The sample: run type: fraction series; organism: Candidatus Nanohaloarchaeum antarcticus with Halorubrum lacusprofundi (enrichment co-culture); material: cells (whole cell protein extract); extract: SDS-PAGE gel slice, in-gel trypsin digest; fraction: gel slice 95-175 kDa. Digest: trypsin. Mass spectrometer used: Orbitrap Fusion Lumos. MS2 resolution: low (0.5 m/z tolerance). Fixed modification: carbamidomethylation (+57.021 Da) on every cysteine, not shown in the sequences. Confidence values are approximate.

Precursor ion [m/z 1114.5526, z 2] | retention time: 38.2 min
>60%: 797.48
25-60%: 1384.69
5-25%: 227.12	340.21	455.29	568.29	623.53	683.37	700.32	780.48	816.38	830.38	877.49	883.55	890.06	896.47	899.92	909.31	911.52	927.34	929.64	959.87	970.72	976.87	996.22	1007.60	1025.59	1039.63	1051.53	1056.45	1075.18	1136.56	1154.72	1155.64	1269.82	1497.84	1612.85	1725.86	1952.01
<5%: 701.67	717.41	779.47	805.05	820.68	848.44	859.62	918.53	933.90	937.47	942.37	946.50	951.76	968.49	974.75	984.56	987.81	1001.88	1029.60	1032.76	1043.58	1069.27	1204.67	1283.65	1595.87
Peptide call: YLPEIDLDDEEVPPSLIDR (almost certain, 99%)
Modifications: none | Formula: C99H154N22O36 | Mass error: +0.5 ppm | Matched intensity: 54% | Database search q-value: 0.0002 | Precursor neutral mass: 2227.091 Da
Assigned peaks: 683.37 -> y6-NH3 | 700.32 -> y6 | 779.47 -> y7-H2O | 780.48 -> y7-NH3 | 797.48 -> y7 | 896.47 -> y8 | 1007.60 -> y9-H2O | 1025.59 -> y9 | 1056.45 -> b9-H2O | 1136.56 -> y10-H2O | 1154.72 -> y10 | 1269.82 -> y11 | 1384.69 -> y12 | 1497.84 -> y13 | 1595.87 -> y14-NH3 | 1612.85 -> y14 | 1725.86 -> y15 | 1952.01 -> y17